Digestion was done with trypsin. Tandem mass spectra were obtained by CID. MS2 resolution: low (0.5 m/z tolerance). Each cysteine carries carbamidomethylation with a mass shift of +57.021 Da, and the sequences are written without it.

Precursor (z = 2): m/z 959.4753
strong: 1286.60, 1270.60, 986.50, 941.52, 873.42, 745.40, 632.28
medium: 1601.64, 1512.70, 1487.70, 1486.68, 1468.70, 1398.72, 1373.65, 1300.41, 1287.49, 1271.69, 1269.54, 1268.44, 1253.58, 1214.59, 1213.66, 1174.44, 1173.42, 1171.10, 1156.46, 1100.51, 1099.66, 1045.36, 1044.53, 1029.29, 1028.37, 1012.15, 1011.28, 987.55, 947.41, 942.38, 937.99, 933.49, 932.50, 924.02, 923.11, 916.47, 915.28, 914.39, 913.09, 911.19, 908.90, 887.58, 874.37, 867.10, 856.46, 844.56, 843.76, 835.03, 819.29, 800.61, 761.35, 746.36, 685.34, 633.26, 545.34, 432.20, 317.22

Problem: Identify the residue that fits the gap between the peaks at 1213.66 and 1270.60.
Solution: The gap is 56.94, which matches glycine (G), residue mass 57.02.

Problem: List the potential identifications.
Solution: {"ACSSNQGNLLQLSIDAAR": "99%"}

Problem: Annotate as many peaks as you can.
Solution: 317.22 y3 | 432.20 y4 | 545.34 y5 | 632.28 y6 | 745.40 y7 | 873.42 y8 | 986.50 y9 | 1099.66 y10 | 1213.66 y11 | 1270.60 y12 | 1398.72 y13 | 1512.70 y14 | 800.61 y15(2+) | 924.02 y17(2+) | 819.29 b8 | 932.50 b9 | 1045.36 b10 | 1173.42 b11 | 1286.60 b12 | 1373.65 b13 | 1486.68 b14 | 1601.64 b15 | 856.46 y8-NH3 | 1253.58 y12-NH3 | 835.03 y16-H2O(2+) | 914.39 b9-H2O | 915.28 b9-NH3 | 1028.37 b10-NH3 | 1156.46 b11-NH3 | 1268.44 b12-H2O | 1269.54 b12-NH3 | 1468.70 b14-H2O | 633.26 y6 13C | 746.36 y7 13C | 874.37 y8 13C | 916.47 b9-NH3 13C | 933.49 b9 13C | 987.55 y9 13C | 1029.29 b10-NH3 13C | 1100.51 y10 13C | 1174.44 b11 13C | 1214.59 y11 13C | 1271.69 y12 13C | 1287.49 b12 13C

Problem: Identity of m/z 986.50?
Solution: The ion y9 accounts for m/z 986.50: the last 9 residues (LQLSIDAAR), charge 1+.

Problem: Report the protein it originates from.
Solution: methylmalonyl-CoA mutase (A0A8W8MDF6), residues 535 to 552; number of other genes with the same peptide: 1.